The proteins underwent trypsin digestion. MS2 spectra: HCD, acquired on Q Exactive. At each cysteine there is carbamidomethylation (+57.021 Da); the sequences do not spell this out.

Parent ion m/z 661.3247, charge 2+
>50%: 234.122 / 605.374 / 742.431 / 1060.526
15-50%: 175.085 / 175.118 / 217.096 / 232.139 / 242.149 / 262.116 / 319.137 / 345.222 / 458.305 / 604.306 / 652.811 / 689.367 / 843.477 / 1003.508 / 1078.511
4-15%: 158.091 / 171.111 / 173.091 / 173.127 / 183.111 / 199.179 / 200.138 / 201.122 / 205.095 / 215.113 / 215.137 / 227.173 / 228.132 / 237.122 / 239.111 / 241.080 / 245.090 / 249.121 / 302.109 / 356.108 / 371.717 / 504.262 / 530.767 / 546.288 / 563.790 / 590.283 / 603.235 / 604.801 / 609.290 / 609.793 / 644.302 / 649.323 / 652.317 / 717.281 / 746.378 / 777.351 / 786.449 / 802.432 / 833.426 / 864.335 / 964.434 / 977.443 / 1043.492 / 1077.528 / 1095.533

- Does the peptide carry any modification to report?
  No modifications to list.

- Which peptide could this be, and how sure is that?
  * NFGCTHFIIGR (prob. 99%)

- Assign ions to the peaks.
  158.091 y1-NH3
171.111 int IG
175.118 y1
199.179 int II-CO
205.095 int FG
215.113 y2-NH3
227.173 int II
232.139 y2
234.122 a2
239.111 int TH
245.090 b2-NH3
262.116 b2
302.109 b3-NH3
319.137 b3
345.222 y3
371.717 y6++
458.305 y4
530.767 y9++
604.306 y10++
605.374 y5
652.317 precursor-H2O++
652.811 precursor-NH3++
742.431 y6
843.477 y7
864.335 b7
1003.508 y8
1043.492 y9-NH3
1060.526 y9

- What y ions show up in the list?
  y1, y2, y3, y4, y5, y6, y7, y8, y9 and y10.

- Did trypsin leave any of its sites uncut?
  The peptide contains none.

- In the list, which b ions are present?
  b2, b3 and b7.

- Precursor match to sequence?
  The calculated m/z comes out at 661.3271, for an error of -3.7 ppm.